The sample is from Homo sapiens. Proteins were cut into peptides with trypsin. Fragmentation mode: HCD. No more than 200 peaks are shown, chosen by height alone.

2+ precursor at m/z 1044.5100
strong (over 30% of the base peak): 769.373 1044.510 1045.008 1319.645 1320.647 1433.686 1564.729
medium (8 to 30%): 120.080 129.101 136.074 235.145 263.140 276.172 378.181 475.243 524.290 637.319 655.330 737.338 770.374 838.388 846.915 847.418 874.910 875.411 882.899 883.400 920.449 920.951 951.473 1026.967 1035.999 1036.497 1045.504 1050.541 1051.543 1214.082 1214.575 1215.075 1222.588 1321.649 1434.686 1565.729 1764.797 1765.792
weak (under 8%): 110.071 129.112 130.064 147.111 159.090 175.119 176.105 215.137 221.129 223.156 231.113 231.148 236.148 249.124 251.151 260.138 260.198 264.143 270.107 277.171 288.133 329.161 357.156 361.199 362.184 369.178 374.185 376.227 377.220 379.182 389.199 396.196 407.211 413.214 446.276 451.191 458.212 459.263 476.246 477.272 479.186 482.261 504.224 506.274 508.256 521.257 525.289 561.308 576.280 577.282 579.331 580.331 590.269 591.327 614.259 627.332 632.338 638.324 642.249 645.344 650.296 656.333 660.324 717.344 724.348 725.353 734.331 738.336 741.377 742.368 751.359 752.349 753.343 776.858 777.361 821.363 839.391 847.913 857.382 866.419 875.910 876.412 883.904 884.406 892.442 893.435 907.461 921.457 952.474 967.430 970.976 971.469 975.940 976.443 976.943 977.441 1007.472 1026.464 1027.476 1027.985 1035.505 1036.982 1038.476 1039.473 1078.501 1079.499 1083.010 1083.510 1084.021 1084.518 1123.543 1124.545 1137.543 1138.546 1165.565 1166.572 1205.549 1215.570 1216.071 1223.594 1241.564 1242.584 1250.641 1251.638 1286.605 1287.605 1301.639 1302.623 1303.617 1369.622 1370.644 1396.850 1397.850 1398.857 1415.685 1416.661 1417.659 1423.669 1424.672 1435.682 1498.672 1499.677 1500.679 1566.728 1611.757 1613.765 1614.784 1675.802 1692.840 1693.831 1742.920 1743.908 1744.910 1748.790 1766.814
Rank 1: FTFKMNPGDVITFDNWR, near certain, 99%
Mass error: +5.7 ppm
Share of listed intensity explained: 68%
From protein: Gamma-butyrobetaine dioxygenase (BBOX1, O75936)
Position in protein: 328-344
Organism: Homo sapiens
Residues the ladder does not order: none
Ions assigned:
120.080 → F immonium
159.090 → W immonium
175.119 → y1
221.129 → a2
231.113 → b2-H2O
249.124 → b2
276.172 → internal FK
361.199 → y2
369.178 → internal PGDV
374.185 → internal KMN
377.220 → internal TFK
378.181 → b3-H2O
379.182 → b3-H2O isotope
396.196 → b3
407.211 → internal FKM
458.212 → y3-NH3
475.243 → y3
476.246 → y3 isotope
482.261 → internal PGDVI
506.274 → b4-H2O
521.257 → internal FKMN
524.290 → b4
525.289 → b4 isotope
590.269 → y4
627.332 → a5
637.319 → b5-H2O
638.324 → b5-H2O isotope
655.330 → b5
656.333 → b5 isotope
660.324 → y11²⁺
717.344 → y12²⁺
737.338 → y5
738.336 → y5 isotope
741.377 → a6
751.359 → b6-H2O
752.349 → b6-NH3
769.373 → b6
770.374 → b6 isotope
821.363 → y6-NH3
838.388 → y6
839.391 → y6 isotope
846.915 → y14²⁺
847.418 → y14²⁺ isotope
847.913 → y14²⁺ 2nd isotope
866.419 → b7
920.449 → y15²⁺
920.951 → y15²⁺ isotope
921.457 → y15²⁺ 2nd isotope
951.473 → y7
952.474 → y7 isotope
970.976 → y16²⁺
1035.505 → parent-H2O²⁺
1035.999 → parent-NH3²⁺
1036.497 → parent-NH3²⁺ isotope
1038.476 → b9
1039.473 → b9 isotope
1044.510 → parent²⁺
1045.008 → parent²⁺ isotope
1045.504 → parent²⁺ 2nd isotope
1050.541 → y8
1051.543 → y8 isotope
1137.543 → b10
1138.546 → b10 isotope
1165.565 → y9
1166.572 → y9 isotope
1222.588 → y10
1223.594 → y10 isotope
1301.639 → y11-H2O
1302.623 → y11-NH3
1303.617 → y11-NH3 isotope
1319.645 → y11
1320.647 → y11 isotope
1321.649 → y11 2nd isotope
1415.685 → y12-H2O
1416.661 → y12-NH3
1417.659 → y12-NH3 isotope
1433.686 → y12
1434.686 → y12 isotope
1435.682 → y12 2nd isotope
1564.729 → y13
1565.729 → y13 isotope
1566.728 → y13 2nd isotope
1613.765 → b14
1675.802 → y14-NH3